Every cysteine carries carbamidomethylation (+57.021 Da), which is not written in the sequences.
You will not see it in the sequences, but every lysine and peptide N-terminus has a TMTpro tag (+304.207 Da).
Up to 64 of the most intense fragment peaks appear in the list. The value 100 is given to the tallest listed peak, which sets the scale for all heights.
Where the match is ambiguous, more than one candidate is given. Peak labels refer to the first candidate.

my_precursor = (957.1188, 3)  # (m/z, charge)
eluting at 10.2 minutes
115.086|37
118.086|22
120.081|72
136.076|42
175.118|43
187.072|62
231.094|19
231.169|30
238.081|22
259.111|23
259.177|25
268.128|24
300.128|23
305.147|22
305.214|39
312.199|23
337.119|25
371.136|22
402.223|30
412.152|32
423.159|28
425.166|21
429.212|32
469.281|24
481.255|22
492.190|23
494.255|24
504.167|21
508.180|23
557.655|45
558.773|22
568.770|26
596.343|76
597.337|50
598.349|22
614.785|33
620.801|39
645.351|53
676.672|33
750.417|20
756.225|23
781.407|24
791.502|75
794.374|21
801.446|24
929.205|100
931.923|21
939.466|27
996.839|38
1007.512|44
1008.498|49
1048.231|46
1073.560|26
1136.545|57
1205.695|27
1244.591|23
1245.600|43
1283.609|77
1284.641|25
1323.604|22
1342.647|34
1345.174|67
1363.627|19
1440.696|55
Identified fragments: 175.118 [y1 +R], 750.417 [y6], 1007.512 [y8 +PC], 1136.545 [y9 +E], 568.770 [y9(2+)], 1283.609 [y10 +F], 596.343 [b2 +YQ], 1244.591 [b8], 1323.604 [y11-NH3], 492.190 [PCYA internal], 120.081 [imm(F)], 136.076 [imm(Y)], 305.214 [tag ion]
Candidate: YQYGGNQEGEVGFEPCYAEVLR
Match confidence: highly likely
Next best: none
Elemental formula: C121[13C]7H186N30[15N]2O41S
Calculated mass: 2868.3349 Da
Mass error: -0.1 ppm
Explained intensity: 25%
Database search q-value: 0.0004
Protein match: Nucleoside diphosphate phosphatase ENTPD5 (ENTPD5, O75356)
Position in protein: 288-309
Protein's organism: Homo sapiens
Residues the ladder does not order: Y1-Q2, Y3-E8, G9-G12, P15-C16, Y17-L21

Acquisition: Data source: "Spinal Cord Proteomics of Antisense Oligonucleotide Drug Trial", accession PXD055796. Material from Homo sapiens was analysed. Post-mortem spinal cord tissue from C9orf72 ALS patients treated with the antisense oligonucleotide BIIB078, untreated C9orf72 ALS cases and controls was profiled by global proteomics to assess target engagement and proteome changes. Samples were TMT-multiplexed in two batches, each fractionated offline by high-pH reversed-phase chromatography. The sample: run type: fraction series; material: spinal cord tissue; extract: high-pH reversed-phase peptide fraction; fraction: 54. The protein sample was treated with trypsin for digestion. Spectra were acquired by HCD fragmentation; the instrument was Orbitrap Astral.